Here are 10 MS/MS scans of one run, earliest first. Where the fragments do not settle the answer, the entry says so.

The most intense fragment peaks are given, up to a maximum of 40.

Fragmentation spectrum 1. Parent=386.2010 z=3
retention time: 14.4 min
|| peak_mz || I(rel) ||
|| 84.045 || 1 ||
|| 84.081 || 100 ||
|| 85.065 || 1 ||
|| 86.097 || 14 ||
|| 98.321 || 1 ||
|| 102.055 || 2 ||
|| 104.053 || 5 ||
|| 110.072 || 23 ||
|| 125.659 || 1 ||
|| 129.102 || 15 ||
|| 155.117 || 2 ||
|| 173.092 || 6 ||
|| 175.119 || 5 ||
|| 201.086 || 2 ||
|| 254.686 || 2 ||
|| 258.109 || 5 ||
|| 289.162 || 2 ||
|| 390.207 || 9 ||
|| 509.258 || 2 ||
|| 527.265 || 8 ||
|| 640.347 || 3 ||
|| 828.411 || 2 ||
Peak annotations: 175.12 [y1+]; 289.16 [y2+]; 390.21 [y3+]; 527.27 [y4+]; 640.35 [y5+]; 828.41 [y7+]; 509.26 [y4-H2O+]; 258.11 [internal AEG]; 84.05 [immonium E-H2O]; 84.08 [immonium K-NH3]; 86.10 [immonium L/I]; 102.06 [immonium E]; 104.05 [immonium M]; 110.07 [immonium H]
Best match: KAEGMLHTNR
Estimated probability: 75%

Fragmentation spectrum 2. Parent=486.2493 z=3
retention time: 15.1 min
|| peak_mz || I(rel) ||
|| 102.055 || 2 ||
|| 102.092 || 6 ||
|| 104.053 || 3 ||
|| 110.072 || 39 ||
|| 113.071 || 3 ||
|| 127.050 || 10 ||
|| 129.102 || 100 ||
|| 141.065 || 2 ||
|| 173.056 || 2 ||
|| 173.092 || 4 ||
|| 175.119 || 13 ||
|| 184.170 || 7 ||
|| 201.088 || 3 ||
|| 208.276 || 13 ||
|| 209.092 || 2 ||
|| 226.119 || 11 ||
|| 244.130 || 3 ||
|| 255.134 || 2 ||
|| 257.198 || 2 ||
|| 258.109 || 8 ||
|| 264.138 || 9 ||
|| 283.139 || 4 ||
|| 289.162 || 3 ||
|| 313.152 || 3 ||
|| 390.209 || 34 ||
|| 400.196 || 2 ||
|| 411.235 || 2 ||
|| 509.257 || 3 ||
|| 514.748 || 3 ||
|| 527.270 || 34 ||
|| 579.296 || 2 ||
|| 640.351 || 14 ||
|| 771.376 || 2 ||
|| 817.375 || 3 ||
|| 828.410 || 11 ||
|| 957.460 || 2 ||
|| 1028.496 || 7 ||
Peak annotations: 175.12 [y1+]; 289.16 [y2+]; 390.21 [y3+]; 527.27 [y4+]; 264.14 [y4++]; 640.35 [y5+]; 828.41 [y7+]; 957.46 [y8+]; 1028.50 [y9+]; 514.75 [y9++]; 173.06 [b2+]; 817.38 [b8+]; 509.26 [y4-H2O+]; 255.13 [y4-H2O++]; 283.14 [b3-H2O+]; 411.24 [b4-H2O+]; 400.20 [b8-H2O++]; 173.09 [internal AE-CO]; 201.09 [internal AE]; 244.13 [internal DK]; 257.20 [internal KK]; 258.11 [internal AEG]; 102.06 [immonium E]; 104.05 [immonium M]; 110.07 [immonium H]
Best match: GDKKAEGMLHTNR
Estimated probability: 75%

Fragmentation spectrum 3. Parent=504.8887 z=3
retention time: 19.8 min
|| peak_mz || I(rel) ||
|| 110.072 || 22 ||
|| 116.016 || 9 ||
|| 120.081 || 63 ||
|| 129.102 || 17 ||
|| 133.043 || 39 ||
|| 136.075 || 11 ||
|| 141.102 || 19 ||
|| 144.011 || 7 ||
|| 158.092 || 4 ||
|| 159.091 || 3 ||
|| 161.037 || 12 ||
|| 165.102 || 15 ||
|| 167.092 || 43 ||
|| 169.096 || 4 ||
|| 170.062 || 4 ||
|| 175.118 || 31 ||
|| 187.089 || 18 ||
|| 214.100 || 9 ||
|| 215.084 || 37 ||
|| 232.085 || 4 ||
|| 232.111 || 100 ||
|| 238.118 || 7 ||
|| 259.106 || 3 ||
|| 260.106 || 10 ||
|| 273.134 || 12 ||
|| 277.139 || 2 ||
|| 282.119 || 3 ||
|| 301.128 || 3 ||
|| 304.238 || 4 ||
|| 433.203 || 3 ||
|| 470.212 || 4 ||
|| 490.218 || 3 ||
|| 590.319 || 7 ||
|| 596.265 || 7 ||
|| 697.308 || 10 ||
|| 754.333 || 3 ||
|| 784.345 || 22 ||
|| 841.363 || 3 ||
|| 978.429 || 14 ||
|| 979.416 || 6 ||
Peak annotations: 175.12 [y1+]; 433.20 [y3+]; 596.27 [y4+]; 697.31 [y5+]; 784.35 [y6+]; 978.43 [y7+]; 260.11 [b2+]; 158.09 [y1-NH3+]; 133.04 [a1+]; 232.11 [a2+]; 282.12 [internal H(cam)S]; 470.21 [internal FQH(cam)]; 110.07 [immonium H]; 120.08 [immonium F]; 136.08 [immonium Y]
Best match: C(cam)VFQH(cam)STYEER
Estimated probability: 75%

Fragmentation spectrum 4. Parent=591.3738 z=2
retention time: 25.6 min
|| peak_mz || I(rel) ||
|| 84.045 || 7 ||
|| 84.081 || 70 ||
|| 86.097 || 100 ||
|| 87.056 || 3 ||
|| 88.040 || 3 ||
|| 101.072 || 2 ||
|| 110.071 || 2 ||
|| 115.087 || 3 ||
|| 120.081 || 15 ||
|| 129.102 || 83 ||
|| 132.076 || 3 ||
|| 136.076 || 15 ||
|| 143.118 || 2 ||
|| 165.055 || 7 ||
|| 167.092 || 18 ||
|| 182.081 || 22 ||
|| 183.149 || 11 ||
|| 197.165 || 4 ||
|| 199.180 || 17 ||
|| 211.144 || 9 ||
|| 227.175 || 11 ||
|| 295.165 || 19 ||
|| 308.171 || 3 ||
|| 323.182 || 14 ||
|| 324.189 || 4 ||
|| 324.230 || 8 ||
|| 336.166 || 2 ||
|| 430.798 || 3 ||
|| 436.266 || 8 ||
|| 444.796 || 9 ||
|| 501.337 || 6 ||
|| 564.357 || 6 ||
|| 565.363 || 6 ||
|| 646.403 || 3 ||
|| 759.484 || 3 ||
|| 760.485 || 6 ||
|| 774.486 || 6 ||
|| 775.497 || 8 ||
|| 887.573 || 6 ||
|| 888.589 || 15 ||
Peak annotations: 182.08 [y1+]; 295.17 [y2+]; 436.27 [b3+]; 564.36 [b4+]; 774.49 [b6+]; 887.57 [b7+]; 84.08 [immonium K-NH3]; 86.10 [immonium L/I]; 110.07 [immonium H]; 136.08 [immonium Y]
Best match: KIH(cam)KPILLY
Estimated probability: 70%

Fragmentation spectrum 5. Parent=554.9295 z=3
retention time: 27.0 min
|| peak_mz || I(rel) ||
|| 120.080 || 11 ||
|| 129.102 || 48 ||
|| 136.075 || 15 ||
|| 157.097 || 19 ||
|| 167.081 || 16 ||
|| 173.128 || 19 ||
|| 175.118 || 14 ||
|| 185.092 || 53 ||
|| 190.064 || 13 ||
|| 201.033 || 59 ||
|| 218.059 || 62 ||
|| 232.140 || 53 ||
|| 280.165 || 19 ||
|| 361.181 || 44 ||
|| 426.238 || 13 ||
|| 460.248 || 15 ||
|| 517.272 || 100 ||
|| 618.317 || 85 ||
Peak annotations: 175.12 [y1+]; 232.14 [y2+]; 361.18 [y3+]; 460.25 [y4+]; 517.27 [y5+]; 618.32 [y6+]; 218.06 [b2+]; 190.06 [a2+]; 129.10 [internal GV-CO]; 157.10 [internal GV]; 167.08 [internal PS-H2O]; 185.09 [internal PS]
Best match: GC(cam)PSIQSDSLTGVEGR
Estimated probability: 90%
Mods: carbamidomethylation on C2; Elemental formula: C66H111N21O27S; Precursor error: -0.7 ppm; Explained intensity: 79%; Order not shown by the fragments: G1-C2, P3-L10

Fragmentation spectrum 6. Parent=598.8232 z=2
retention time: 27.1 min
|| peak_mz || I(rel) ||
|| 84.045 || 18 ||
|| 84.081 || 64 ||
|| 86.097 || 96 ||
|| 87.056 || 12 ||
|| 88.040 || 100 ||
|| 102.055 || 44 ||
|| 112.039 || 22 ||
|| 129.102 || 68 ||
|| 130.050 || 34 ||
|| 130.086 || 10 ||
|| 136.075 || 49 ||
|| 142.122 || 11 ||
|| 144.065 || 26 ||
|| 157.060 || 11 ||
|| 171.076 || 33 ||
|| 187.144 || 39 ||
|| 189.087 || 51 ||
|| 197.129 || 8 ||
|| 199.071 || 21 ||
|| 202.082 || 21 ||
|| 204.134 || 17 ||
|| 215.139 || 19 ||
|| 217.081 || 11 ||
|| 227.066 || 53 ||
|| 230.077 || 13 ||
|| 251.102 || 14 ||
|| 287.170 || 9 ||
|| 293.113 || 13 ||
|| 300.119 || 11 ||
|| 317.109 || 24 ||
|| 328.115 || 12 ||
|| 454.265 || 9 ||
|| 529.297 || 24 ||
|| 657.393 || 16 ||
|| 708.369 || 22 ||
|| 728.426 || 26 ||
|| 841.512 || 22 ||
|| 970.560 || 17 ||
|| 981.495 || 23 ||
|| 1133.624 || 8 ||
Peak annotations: 708.37 [y6+]; 981.50 [y9+]; 215.14 [b2+]; 197.13 [b2-H2O+]; 187.14 [a2+]; 86.10 [immonium L/I]
Best match: ITSSVSLTTMR picked at isotope +1
Estimated probability: 15%
Other contenders: ITSSVSITTMR picked at isotope +1 - 15%

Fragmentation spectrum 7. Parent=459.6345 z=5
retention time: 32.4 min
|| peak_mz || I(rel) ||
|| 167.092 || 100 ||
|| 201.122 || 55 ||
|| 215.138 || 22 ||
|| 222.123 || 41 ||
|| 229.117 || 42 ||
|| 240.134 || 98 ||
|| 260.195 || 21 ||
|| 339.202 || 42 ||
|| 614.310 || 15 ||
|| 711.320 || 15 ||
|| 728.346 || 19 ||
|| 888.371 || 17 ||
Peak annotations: 260.20 [y2+]; 614.31 [y4+]; 728.35 [y5+]; 888.37 [y6+]; 711.32 [y5-NH3+]; 215.14 [a2+]
Best match: IEKVEILRDFYC(cam)NC(cam)H(cam)IK
Estimated probability: 40%

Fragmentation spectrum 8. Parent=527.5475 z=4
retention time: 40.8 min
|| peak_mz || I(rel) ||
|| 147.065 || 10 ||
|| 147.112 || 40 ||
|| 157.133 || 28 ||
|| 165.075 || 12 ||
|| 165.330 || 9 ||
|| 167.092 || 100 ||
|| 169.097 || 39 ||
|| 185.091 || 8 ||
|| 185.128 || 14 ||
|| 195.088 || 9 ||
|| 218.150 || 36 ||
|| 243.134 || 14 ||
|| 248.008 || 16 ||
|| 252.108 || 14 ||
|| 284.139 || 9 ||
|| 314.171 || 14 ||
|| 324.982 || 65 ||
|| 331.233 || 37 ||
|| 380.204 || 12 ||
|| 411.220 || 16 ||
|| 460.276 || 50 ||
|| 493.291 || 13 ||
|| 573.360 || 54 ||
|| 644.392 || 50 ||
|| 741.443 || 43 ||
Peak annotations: 147.11 [y1+]; 218.15 [y2+]; 331.23 [y3+]; 460.28 [y4+]; 573.36 [y5+]; 644.39 [y6+]; 741.44 [y7+]; 195.09 [b1+]; 252.11 [b2+]; 380.20 [b3+]; 493.29 [b4+]; 167.09 [a1+]; 157.13 [internal AI-CO]; 169.10 [internal PA]; 185.09 [internal SP]; 185.13 [internal AI]; 243.13 [internal IE]; 284.14 [internal PW]; 314.17 [internal AIE]; 411.22 [internal PAIE]
Best match: (cam)-HGKLPWKDLFSPAIELAK
Estimated probability: 45%
Other contenders: H(cam)GKLPWKDLFSPAIELAK - 45%

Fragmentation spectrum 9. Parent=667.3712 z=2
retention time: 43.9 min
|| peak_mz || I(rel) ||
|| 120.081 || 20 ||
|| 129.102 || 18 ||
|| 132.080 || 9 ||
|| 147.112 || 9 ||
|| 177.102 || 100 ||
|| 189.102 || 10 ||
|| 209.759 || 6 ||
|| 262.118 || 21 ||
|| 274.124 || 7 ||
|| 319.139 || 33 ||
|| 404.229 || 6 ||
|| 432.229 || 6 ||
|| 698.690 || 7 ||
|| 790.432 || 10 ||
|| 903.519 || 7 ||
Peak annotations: 147.11 [y1+]; 262.12 [b2+]; 319.14 [b3+]; 432.23 [b4+]; 129.10 [y1-H2O+]; 177.10 [a1+]; 404.23 [a4+]; 120.08 [immonium F]
Best match: (cam)-FGGILTAEDLIK
Estimated probability: 40%

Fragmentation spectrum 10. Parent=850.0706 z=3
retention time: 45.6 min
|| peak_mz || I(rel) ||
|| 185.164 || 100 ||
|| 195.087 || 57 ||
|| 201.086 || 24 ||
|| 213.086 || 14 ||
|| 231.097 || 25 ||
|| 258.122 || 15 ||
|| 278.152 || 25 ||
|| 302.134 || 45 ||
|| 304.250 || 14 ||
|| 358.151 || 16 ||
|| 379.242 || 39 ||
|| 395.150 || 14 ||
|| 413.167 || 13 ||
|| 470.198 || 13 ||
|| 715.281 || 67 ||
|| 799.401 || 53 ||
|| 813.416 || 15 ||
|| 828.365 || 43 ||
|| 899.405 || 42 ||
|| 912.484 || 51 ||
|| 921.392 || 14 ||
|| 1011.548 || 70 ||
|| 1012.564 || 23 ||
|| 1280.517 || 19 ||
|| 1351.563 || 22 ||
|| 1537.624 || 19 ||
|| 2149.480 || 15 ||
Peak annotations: 278.15 [y2+]; 715.28 [y6+]; 358.15 [y6++]; 828.37 [y7+]; 899.41 [y8+]; 1280.52 [y11+]; 1351.56 [y12+]; 1537.62 [y13+]; 799.40 [b7+]; 912.48 [b8+]; 1011.55 [b9+]; 185.16 [a2+]; 195.09 [internal GH]; 201.09 [internal EA]; 213.09 [internal TE-H2O]; 231.10 [internal TE]; 258.12 [internal WA]
Best match: VIGHYTQLVWAETEAIGC(cam)GYMK with a sodium ion in place of a proton (+21.982 Da); the site is not settled
Estimated probability: 40%

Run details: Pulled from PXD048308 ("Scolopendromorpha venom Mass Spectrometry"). About 5 ug whole venom digested with an all-in-one trypsin kit, spiked with digested E. coli standard proteins; nanoLC C18 60 min gradient, Q Exactive HF data-dependent top-20 HCD, positive mode. The sample: organism: Hemiscolopendra marginata; material: whole venom; extract: tryptic digest with spiked E. coli protein standards. Enzyme: trypsin. Acquired on Q Exactive HF.